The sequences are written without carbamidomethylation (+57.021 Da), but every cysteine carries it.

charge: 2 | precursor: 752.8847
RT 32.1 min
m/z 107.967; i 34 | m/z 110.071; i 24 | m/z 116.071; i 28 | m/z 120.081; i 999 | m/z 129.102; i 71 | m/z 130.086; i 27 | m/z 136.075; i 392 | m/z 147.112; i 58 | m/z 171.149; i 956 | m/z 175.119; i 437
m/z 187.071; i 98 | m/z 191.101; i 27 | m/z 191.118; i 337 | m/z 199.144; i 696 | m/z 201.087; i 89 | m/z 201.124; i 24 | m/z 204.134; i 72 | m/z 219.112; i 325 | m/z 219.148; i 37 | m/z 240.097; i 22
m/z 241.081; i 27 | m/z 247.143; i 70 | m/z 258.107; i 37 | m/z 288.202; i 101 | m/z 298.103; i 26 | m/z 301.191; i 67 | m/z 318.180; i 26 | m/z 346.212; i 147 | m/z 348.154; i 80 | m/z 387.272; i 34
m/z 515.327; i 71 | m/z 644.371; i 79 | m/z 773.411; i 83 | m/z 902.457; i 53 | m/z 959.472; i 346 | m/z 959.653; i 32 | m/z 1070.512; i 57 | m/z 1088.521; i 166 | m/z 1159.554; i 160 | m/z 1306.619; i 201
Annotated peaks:
175.12 y1 +R
288.20 y2 +I
387.27 y3 +V
515.33 y4 +Q
644.37 y5 +E
773.41 y6 +E
902.46 y7 +E
959.47 y8 +G
1088.52 y9 +E
1159.55 y10 +A
1306.62 y11 +F
199.14 b2 +VV
346.21 b3 +F
1070.51 y9-H2O
171.15 a2
187.07 int. EG
191.12 int. FA-CO
201.09 int. AE
219.11 int. FA
219.15 int. VF-CO
240.10 int. EQ-H2O
247.14 int. VF
258.11 int. EQ
318.18 int. VFA
348.15 int. FAE
120.08 imm. F
Likeliest peptide: VVFAEGEEEQVIR
ID confidence: 0.99
Also possible: none close
Modifications: none
Elemental formula: C66H105N17O23
Monoisotopic mass: 1503.7569 Da
Mass error: -1.4 ppm
Bond coverage: 11 of 12
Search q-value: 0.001
Measured neutral mass: 1503.755 Da
Stretches of unproven order: none

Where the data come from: Conditions of this sample: organism: bioreactor microbial community (Methylocystis, Pseudoxanthomonas, Meiothermus); treatment: methane with selenate as electron acceptor. Protease for the digest: trypsin. Fragmentation was carried out by HCD, with Q Exactive Plus as the instrument.